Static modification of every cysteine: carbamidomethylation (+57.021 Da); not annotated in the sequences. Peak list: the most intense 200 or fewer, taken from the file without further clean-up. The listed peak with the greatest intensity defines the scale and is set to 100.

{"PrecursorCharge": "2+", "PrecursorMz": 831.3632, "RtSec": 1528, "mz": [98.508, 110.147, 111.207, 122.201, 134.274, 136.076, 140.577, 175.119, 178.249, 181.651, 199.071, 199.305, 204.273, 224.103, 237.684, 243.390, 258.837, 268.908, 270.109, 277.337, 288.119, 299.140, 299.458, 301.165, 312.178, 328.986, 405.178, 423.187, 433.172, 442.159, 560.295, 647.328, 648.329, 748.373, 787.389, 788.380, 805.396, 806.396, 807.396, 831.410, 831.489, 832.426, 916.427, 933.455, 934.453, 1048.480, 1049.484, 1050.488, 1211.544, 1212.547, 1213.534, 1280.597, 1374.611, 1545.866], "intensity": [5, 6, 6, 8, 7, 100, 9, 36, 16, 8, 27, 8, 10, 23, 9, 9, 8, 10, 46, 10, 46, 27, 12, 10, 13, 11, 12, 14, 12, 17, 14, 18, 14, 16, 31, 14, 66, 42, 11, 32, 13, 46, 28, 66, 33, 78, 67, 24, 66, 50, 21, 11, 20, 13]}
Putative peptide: ESAYYDQGTSTFHR (very high)
Elemental formula: C72H100N20O26
Monoisotopic mass: 1660.7118 Da
Share of listed intensity explained: 71%
Bonds covered: 10 of 13
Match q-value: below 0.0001
Stretches of unproven order: E1-A3, T11-F12
Ions assigned: 136.076: imm. Y, 175.119: y1+, 199.071: b2-H2O+, 270.109: b3-H2O+, 288.119: b3+, 312.178: y2+, 433.172: b4-H2O+, 442.159: internal YYD, 560.295: y4+, 647.328: y5+, 648.329: y5+ M+1, 748.373: y6+, 787.389: y7-H2O+, 805.396: y7+, 806.396: y7+ M+1, 807.396: y7+ M+2, 916.427: y8-NH3+, 933.455: y8+, 934.453: y8+ M+1, 1048.480: y9+, 1049.484: y9+ M+1, 1050.488: y9+ M+2, 1211.544: y10+, 1212.547: y10+ M+1, 1374.611: y11+

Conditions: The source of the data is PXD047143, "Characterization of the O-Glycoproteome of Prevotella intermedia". The sample analysed here came from Prevotella intermedia ATCC 25611 = DSM 20706. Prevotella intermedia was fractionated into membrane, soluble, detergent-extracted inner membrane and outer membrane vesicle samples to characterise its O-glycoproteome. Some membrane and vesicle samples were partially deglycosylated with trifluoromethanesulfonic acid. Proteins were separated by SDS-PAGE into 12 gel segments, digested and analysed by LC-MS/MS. Recorded for this sample: strain: ATCC 25611. Enzyme: trypsin. Acquisition instrument: Orbitrap Fusion Lumos.